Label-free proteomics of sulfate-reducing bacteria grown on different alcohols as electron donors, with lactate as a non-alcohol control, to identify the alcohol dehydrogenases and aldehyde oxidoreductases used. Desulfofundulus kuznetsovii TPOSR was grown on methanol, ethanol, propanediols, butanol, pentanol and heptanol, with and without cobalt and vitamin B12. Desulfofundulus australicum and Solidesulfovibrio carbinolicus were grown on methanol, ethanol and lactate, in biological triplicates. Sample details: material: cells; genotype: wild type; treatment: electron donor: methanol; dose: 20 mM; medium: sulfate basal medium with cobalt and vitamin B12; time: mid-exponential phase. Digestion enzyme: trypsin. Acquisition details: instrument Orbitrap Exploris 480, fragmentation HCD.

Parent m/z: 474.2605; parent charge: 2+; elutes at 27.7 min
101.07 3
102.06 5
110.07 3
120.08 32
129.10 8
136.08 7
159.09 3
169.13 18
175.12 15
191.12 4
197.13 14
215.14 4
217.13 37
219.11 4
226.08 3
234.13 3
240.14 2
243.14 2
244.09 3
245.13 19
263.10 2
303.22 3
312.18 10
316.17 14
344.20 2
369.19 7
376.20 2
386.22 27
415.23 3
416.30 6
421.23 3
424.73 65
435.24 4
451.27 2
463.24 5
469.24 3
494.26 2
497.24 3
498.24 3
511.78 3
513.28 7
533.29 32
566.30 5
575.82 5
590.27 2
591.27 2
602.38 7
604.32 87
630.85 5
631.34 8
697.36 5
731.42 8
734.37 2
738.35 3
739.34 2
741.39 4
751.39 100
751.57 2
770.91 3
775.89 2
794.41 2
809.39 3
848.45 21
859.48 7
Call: VPFAFPNR (prob. 99%)
Modified residues: none; Molecular formula: C46H66N12O10; Mass error: +4.2 ppm; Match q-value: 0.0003; Source protein: Heterodisulfide reductase subunit A (C3Y92_17700, A0A4P6I4P8); Location: 137-144; Neutral mass: 946.506 Da; Termini: one end was not made by the enzyme; Residues whose order the peaks leave open: P6-N7
Ion assignments:
101.07 3 ?
102.06 5 ?
110.07 3 ?
120.08 32 imm. F
129.10 8 ?
136.08 7 ?
159.09 3 ?
169.13 18 a2
175.12 15 y1
191.12 4 internal FA-28
197.13 14 b2
215.14 4 ?
217.13 37 internal PF-28
219.11 4 internal FA
226.08 3 ?
234.13 3 ?
240.14 2 ?
243.14 2 ?
244.09 3 ?
245.13 19 internal PF
263.10 2 ?
303.22 3 ?
312.18 10 ?
316.17 14 internal PFA
344.20 2 b3
369.19 7 y3-17
376.20 2 y6^2
386.22 27 y3
415.23 3 b4
416.30 6 ?
421.23 3 ?
424.73 65 y7^2
435.24 4 ?
451.27 2 ?
463.24 5 internal PFAF
469.24 3 ?
494.26 2 ?
497.24 3 ?
498.24 3 ?
511.78 3 ?
513.28 7 ?
533.29 32 y4
566.30 5 ?
575.82 5 ?
590.27 2 ?
591.27 2 ?
602.38 7 ?
604.32 87 y5
630.85 5 ?
631.34 8 ?
697.36 5 ?
731.42 8 ?
734.37 2 y6-17
738.35 3 ?
739.34 2 ?
741.39 4 ?
751.39 100 y6
751.57 2 ?
770.91 3 ?
775.89 2 ?
794.41 2 ?
809.39 3 ?
848.45 21 y7
859.48 7 ?